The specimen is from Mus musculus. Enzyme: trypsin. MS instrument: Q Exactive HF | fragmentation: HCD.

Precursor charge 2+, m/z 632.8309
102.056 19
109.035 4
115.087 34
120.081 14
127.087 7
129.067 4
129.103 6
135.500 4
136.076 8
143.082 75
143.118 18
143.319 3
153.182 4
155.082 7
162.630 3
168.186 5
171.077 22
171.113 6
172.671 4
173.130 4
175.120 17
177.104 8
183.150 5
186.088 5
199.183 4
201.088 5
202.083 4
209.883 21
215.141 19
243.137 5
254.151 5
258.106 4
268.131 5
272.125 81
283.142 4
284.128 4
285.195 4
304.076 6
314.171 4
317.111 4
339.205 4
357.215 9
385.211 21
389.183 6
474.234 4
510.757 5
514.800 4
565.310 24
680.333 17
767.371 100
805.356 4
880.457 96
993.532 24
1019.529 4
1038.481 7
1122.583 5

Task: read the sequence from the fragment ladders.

For precursor m/z 632.8309 and charge 2+: neutral mass 1263.647 Da.

y ladder from the C-terminus, baseline water + proton = 19.018:
y1 175.120: +156.102 = R
y? 565.310: +390.190 = a stretch of undetermined residues
y? 680.333: +115.023 = D
y? 767.371: +87.038 = S
y? 880.457: +113.086 = L/I
y? 993.532: +113.075 = L/I
y? 1122.583: +129.051 = E
Whole peptide (MH+) minus the last y ion: 142.07 = perhaps A + A

b ions: N-terminus first, starting mass one proton (1.007):
b2 143.082: +142.075 = perhaps A + A
b3 272.125: +129.043 = E
b4 385.211: +113.086 = L/I

That gives <142.075>ELLSD<390.190>R; these steps do not settle the rest. I and L are not distinguished.

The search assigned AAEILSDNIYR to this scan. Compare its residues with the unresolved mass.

The gap of 142.075 is AA, calculated 142.074.
The gap of 390.190 is NIY, calculated 390.190.
Peptide mass: 1263.646 Da (calculated).

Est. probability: 0.99
What each peak is: 767.37 y6, 880.46 y7, 272.13 b3, 143.08 b2, 115.09 a2, 993.53 y8, 565.31 y4, 385.21 b4, 102.06 imm. E, 215.14 int. EI-CO, 680.33 y5, 175.12 y1, 357.22 a4, 136.08 imm. Y, 201.09 int. AE, 243.14 int. EI, 1122.58 y9, 317.11 int. SDN, 314.17 int. AEI